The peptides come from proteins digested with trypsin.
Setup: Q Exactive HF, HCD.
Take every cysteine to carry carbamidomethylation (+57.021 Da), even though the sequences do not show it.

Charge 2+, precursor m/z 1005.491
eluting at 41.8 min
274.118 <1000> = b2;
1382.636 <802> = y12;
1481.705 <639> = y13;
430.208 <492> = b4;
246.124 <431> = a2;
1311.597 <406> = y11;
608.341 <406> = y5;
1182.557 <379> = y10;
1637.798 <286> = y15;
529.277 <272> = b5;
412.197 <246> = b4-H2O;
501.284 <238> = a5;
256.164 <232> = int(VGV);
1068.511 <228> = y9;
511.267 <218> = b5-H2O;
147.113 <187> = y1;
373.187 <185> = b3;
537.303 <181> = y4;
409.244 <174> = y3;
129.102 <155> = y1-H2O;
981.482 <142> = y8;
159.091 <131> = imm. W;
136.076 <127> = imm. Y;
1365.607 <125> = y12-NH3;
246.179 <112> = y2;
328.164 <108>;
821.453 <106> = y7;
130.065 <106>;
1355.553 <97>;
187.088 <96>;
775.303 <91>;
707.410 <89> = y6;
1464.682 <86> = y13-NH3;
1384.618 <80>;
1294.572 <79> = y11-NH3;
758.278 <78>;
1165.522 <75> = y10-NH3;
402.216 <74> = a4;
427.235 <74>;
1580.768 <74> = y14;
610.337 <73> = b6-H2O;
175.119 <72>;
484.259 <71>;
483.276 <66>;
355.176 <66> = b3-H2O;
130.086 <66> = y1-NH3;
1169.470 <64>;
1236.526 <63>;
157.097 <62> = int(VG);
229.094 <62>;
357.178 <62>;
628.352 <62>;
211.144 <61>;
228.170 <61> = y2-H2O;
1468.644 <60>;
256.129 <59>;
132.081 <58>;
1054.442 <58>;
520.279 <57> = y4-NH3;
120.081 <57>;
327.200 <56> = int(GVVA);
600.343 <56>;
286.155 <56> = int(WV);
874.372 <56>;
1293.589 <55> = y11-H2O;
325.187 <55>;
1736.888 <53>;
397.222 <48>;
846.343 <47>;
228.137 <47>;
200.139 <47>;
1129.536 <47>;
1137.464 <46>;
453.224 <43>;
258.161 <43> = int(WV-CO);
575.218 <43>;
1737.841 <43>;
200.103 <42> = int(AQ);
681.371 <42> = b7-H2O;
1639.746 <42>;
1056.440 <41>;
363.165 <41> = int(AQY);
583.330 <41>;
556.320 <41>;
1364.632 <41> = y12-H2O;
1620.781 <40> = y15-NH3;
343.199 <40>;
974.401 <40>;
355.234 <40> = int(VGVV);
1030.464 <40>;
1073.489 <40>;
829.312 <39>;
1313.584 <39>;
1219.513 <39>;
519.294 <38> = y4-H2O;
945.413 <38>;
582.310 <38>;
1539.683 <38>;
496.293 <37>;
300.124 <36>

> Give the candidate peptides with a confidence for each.
#1 SWVGVVAENSCNVAQYVK (high)